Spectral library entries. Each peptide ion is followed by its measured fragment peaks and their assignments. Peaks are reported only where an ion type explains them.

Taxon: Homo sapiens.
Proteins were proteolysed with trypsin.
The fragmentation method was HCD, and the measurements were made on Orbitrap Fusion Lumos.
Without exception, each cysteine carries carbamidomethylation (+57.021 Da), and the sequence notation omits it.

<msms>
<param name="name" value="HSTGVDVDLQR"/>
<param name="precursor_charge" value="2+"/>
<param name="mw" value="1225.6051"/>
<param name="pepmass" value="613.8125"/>
<moz>110.072 175.120 197.105 201.124 207.088 225.099 229.119 416.263 531.292 597.269 604.807 630.359 745.383 844.458 901.475 984.517 1002.526 1071.544 1089.558</moz>
<relInt>100 15 10 17 14 35 44 21 4 3 13 15 10 3 15 7 36 4 41</relInt>
<ion>"Imm-H" "y_1+" "a_2+" "internal DL-CO" "b_2-H2O+" "b_2+" "internal DL" "y_3+" "y_4+" "b_6+" "precursor-H2O++" "y_5+" "y_6+" "y_7+" "y_8+" "y_9-H2O+" "y_9+" "y_10-H2O+" "y_10+"</ion>
</msms>
Probability: 99%

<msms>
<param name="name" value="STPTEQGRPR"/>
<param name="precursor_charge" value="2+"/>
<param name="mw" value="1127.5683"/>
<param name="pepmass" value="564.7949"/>
<moz>161.093 171.113 175.120 181.098 189.088 199.109 272.173 307.181 461.748 462.241 468.269 470.753 485.298 521.278 555.788 596.331 613.356 725.375 742.399 826.420 843.444 923.476 940.500</moz>
<relInt>20 8 10 4 12 9 15 12 5 31 6 100 5 9 12 7 6 9 5 11 7 15 18</relInt>
<ion>"a_2+" "internal TP-CO" "y_1+" "internal TP-H2O" "b_2+" "internal TP" "y_2+" "y_5++" "y_8-H2O++" "y_8-NH3++" "y_4-NH3+" "y_8++" "y_4+" "y_9++" "precursor-H2O++" "y_5-NH3+" "y_5+" "y_6-NH3+" "y_6+" "y_7-NH3+" "y_7+" "y_8-NH3+" "y_8+"</ion>
</msms>
Probability: 99%